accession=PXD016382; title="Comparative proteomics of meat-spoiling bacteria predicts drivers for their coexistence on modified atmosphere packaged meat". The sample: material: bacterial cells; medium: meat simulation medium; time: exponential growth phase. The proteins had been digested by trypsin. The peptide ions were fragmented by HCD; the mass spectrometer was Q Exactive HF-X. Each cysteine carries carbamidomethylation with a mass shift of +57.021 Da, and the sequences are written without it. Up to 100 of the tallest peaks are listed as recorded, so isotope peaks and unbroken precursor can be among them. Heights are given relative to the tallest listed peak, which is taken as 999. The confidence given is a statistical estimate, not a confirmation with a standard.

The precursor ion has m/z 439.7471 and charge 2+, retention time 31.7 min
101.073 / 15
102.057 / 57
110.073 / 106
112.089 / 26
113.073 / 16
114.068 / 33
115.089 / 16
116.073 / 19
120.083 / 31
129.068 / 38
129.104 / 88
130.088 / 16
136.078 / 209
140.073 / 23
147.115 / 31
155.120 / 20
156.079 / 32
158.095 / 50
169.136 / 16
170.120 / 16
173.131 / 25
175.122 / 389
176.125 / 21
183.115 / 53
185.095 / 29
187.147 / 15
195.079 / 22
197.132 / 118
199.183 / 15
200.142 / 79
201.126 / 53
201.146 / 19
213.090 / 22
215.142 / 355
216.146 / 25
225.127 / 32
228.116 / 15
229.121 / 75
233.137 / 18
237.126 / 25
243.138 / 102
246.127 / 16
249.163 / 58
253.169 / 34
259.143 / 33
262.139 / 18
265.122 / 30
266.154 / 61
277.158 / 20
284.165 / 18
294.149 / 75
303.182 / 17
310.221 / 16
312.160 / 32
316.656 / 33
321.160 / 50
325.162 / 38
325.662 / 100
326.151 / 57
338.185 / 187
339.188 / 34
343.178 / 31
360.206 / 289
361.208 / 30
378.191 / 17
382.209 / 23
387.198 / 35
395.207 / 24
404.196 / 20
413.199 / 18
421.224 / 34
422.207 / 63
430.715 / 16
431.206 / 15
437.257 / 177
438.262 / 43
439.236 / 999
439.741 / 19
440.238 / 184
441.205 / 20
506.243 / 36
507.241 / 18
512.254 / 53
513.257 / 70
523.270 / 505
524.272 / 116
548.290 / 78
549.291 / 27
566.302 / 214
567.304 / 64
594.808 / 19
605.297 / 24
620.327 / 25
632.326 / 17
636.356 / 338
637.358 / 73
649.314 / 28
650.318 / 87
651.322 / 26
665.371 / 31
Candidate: EIIYGQR
Assignment confidence: 98%
Other possibilities: none
Modifications: none | Chemical formula: C39H63N11O12 | Monoisotopic mass: 877.4658 Da | Bond coverage: 5 of 6 | Protein match: Protein translocase subunit SecA (secA, A0A2R7ZY25) | Protein positions: 609-615 | Residues whose order the peaks leave open: E1-I2
Fragment matches: Q immonium (101.07); a1 (102.06); R-17 immonium (112.09); Y immonium (136.08); y1-17 (158.10); y1 (175.12); y1 M+1 (176.13); a2 (215.14); a2 M+1 (216.15); b2-18 (225.13); b2 (243.14); internal IY-28 (249.16); y4^2 (262.14); internal IY (277.16); y2 (303.18); y3-17 (343.18); y3 (360.21); y3 M+1 (361.21); y4-17 (506.24); y4 (523.27); y4 M+1 (524.27); y5 (636.36); y5 M+1 (637.36)